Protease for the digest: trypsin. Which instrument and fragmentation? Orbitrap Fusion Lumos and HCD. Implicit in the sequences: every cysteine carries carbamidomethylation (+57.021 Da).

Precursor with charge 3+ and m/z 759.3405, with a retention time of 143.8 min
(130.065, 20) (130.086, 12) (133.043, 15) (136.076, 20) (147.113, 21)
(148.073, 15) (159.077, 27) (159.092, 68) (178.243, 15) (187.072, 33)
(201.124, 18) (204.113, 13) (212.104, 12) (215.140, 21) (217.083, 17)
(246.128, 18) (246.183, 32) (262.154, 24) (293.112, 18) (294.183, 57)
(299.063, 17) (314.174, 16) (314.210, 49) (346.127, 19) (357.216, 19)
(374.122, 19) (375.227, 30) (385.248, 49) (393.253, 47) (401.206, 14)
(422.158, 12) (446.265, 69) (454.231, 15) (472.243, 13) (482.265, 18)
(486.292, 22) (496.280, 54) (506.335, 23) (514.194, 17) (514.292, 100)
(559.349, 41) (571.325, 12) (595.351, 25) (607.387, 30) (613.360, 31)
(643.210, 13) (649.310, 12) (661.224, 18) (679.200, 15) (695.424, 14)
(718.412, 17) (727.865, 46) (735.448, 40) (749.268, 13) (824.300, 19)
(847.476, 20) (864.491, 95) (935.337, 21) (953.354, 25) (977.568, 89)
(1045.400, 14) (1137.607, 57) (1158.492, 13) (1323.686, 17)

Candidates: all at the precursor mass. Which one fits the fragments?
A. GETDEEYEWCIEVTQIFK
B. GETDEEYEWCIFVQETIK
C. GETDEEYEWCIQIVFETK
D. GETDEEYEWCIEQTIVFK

D

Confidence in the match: 99%
Assigned peaks: 147.11 y(1) | 294.18 y(2) | 393.25 y(3) | 506.34 y(4) | 607.39 y(5) | 735.45 y(6) | 864.49 y(7) | 977.57 y(8) | 1137.61 y(9) | 1323.69 y(10) | 187.07 b(2) | 661.22 b(6) | 824.30 b(7) | 953.35 b(8) | 130.09 y(1)-NH3 | 718.41 y(6)-NH3 | 847.48 y(7)-NH3 | 935.34 b(8)-H2O | 159.08 a(2) | 215.14 internal TI | 217.08 internal TD | 314.21 internal TIV | 346.13 internal ETD | 374.12 internal DEE | 422.16 internal EEY | 472.24 internal IEQT | 133.04 immonium C(cam) | 136.08 immonium Y | 159.09 immonium W